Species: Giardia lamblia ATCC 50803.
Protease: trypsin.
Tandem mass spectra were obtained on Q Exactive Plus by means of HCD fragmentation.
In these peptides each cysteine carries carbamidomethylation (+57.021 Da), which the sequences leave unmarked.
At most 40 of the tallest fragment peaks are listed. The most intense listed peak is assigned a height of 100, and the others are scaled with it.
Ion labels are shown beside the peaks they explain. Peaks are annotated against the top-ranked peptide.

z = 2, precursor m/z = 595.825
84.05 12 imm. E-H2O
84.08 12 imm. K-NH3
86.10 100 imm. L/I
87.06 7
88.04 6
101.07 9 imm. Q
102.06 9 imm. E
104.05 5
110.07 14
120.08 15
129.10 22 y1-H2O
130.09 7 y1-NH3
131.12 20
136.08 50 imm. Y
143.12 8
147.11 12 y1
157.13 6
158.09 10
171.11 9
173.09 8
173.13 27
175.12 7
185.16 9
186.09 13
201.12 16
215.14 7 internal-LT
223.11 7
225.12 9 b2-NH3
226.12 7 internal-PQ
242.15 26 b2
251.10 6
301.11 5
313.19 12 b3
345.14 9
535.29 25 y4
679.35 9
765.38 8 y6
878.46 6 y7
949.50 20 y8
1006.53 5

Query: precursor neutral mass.
1189.635 Da, calculated as (m/z − 1.00728) × 2.

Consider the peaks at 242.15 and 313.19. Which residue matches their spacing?
Observed 71.04, residue mass 71.04, matched to alanine (A).

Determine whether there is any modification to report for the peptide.
No modifications to list.

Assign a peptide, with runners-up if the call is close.
1. LQALTEPQYK, secure, 99%

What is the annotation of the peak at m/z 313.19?
You are looking at b3 at m/z 313.19, which corresponds to the first 3 residues (LQA), charge 1+.

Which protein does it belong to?
Uncharacterized protein (GL50803_00137753, A8BYT7, Giardia intestinalis), residues 794 to 803.

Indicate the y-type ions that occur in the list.
y1, y4, y6, y7 and y8.